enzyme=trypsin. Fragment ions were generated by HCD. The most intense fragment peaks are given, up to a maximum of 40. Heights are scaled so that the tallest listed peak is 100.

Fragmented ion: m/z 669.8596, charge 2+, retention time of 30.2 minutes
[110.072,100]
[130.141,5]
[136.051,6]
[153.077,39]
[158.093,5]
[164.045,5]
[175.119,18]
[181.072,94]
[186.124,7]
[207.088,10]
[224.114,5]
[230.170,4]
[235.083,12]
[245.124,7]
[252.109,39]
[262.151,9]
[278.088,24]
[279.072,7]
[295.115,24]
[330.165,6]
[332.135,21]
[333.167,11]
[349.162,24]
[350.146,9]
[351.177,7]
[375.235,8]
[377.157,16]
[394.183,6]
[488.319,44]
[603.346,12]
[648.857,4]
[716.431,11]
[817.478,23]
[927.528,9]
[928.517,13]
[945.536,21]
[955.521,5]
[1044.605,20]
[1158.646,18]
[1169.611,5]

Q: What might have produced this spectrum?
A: [Carbamyl]-HNVQTLDIISR (prob. 99%)

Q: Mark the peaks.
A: imm H 110.072 | b1 181.072 | y4 488.319 | a1 153.077 | b2-NH3 278.088 | b2 295.115 | y7 817.478 | y8 945.536 | y9 1044.605 | y10 1158.646 | y1 175.119 | b3-NH3 377.157 | y8-NH3 928.517 | y5 603.346 | y6 716.431 | y2 262.151 | y8-H2O 927.528 | y3 375.235 | y2-NH3 245.124 | b3 394.183 | int(TLD) 330.165 | y1-NH3 158.093

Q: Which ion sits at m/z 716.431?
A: The m/z 716.431 peak is y6, meaning the last 6 residues (LDIISR), charge 1+.

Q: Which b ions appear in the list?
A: b1, b2 and b3.